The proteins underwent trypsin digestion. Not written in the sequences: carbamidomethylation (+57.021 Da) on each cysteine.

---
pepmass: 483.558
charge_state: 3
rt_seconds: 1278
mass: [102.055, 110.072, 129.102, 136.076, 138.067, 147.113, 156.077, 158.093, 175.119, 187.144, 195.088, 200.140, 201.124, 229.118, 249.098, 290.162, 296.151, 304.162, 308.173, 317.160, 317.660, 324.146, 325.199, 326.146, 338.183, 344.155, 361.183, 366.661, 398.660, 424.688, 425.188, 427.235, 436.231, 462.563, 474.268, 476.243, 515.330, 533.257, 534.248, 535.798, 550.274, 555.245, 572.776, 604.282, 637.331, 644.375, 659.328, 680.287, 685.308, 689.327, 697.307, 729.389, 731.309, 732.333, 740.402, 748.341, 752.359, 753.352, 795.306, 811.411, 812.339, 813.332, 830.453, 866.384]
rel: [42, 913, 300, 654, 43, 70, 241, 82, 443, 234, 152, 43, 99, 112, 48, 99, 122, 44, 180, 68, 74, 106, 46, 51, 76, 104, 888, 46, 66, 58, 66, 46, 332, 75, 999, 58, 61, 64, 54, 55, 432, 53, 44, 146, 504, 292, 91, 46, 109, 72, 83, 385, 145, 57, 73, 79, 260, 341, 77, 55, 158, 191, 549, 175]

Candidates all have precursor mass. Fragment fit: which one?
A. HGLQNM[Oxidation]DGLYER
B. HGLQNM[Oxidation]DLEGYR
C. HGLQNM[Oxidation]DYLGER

C fits best. Ion types: b and y; matched: 10 for A, 10 for B and 12 for C.

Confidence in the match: almost certain, 99%
What each peak is: 102.06 -> E immonium; 110.07 -> H immonium; 136.08 -> Y immonium; 158.09 -> y1-NH3; 175.12 -> y1; 195.09 -> b2; 290.16 -> b3-H2O; 304.16 -> y2; 308.17 -> b3; 344.16 -> y3-NH3; 361.18 -> y3; 436.23 -> b4; 474.27 -> y4; 550.27 -> b5; 637.33 -> y5; 680.29 -> b6-NH3; 697.31 -> b6; 748.34 -> b7-CH4SO; 752.36 -> y6; 795.31 -> b7-NH3; 812.34 -> b7